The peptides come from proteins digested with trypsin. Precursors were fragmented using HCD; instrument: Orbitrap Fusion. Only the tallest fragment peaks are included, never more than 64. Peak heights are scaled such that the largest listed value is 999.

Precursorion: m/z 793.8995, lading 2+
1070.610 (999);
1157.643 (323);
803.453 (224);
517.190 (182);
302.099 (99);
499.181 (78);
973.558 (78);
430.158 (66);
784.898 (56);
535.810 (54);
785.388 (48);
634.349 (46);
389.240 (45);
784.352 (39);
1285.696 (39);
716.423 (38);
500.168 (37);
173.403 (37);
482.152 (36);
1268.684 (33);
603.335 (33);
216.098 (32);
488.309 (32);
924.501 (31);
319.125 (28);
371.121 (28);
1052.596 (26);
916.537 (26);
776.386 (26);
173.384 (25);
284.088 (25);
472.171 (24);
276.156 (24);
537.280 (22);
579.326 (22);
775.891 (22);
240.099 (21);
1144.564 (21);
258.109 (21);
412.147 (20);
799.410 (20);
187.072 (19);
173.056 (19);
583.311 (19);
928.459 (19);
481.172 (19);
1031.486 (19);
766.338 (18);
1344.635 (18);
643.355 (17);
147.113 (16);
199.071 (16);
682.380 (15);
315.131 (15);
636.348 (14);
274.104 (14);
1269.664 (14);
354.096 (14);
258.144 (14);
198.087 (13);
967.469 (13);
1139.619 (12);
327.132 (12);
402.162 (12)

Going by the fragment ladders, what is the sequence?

Neutral precursor mass: 1585.784 Da, from m/z 793.8995 at charge 2+.

Starting from water plus a proton (19.018), the y series reads from the C-terminus:
y1 147.113: +128.095 = K
y2 276.156: +129.043 = E
y3 389.240: +113.084 = L/I
y4 488.309: +99.069 = V
y5 603.335: +115.026 = D
y6 716.423: +113.088 = L/I
y7 803.453: +87.030 = S
y8 916.537: +113.084 = L/I
y9 973.558: +57.021 = G
y10 1070.610: +97.052 = P
y11 1157.643: +87.033 = S
y12 1285.696: +128.053 = Q
Interval from the last y ion to the full peptide (MH+): 301.10 = a gap consistent with D + W

b series (read from the N-terminus; start 1.007, a proton):
b2 173.056: +172.049 = a gap consistent with D + G
b3 302.099: +129.043 = E
b4 430.158: +128.059 = Q
b5 517.190: +87.032 = S
b ion 784.352: +267.162 = an open gap

These singly charged ions give only part of the sequence: <172.049>EQSPGLSLDVLEK. I and L are not distinguished.

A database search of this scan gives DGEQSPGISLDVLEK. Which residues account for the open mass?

The gap of 172.049 is DG, calculated 172.048.
The peptide's calculated mass is 1585.784 Da.

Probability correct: 99%
Annotated peaks:
  147.113 y1
  173.056 b2
  187.072 internal GE
  198.087 internal QS-18
  216.098 internal QS
  240.099 internal EQ-18
  258.109 internal EQ
  258.144 y2-18
  274.104 a3
  276.156 y2
  284.088 b3-18
  302.099 b3
  315.131 internal GEQ
  389.240 y3
  402.162 a4
  412.147 b4-18
  430.158 b4
  488.309 y4
  499.181 b5-18
  500.168 b5-17
  517.190 b5
  535.810 y10^2
  579.326 y11^2
  583.311 internal PGISLD
  603.335 y5
  634.349 y12-18^2
  643.355 y12^2
  716.423 y6
  766.338 b8-18
  784.352 b8
  784.898 precursor-18^2
  785.388 precursor-17^2
  803.453 y7
  916.537 y8
  973.558 y9
  1052.596 y10-18
  1070.610 y10
  1157.643 y11
  1268.684 y12-17
  1285.696 y12
Probable co-eluting peptide: IAAHQM(ox)EVAEEDLEYVGASFR, 3+, precursor 794.37. Ions: y5 537.280, y6 636.348, y7 799.410, y8 928.459, b9 967.469